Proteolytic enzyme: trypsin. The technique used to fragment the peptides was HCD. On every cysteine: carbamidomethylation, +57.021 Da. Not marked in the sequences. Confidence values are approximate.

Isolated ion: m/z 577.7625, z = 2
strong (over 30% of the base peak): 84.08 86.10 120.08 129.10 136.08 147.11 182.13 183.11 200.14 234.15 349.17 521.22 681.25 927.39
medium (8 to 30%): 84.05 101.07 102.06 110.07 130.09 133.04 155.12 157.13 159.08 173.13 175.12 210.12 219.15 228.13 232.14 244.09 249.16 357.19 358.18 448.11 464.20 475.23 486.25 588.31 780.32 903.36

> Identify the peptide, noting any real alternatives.
QVFVCGN[Deamidated]DSK
Conf.: 99%

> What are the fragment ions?
84.05 imm Q-NH3
84.08 imm K-NH3
101.07 a1
120.08 imm F
129.10 y1-H2O
130.09 y1-NH3
133.04 imm C(cam)
147.11 y1
200.14 a2
210.12 b2-H2O
228.13 b2
234.15 y2
349.17 y3
357.19 b3-H2O
358.18 b3-NH3
448.11 int. CGN[Deamidated]D
464.20 y4
521.22 y5
681.25 y6
780.32 y7
903.36 b8-H2O
927.39 y8

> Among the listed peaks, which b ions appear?
b2.

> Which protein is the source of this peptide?
Metalloreductase STEAP4 (STEAP4, Q687X5), residues 152 to 161.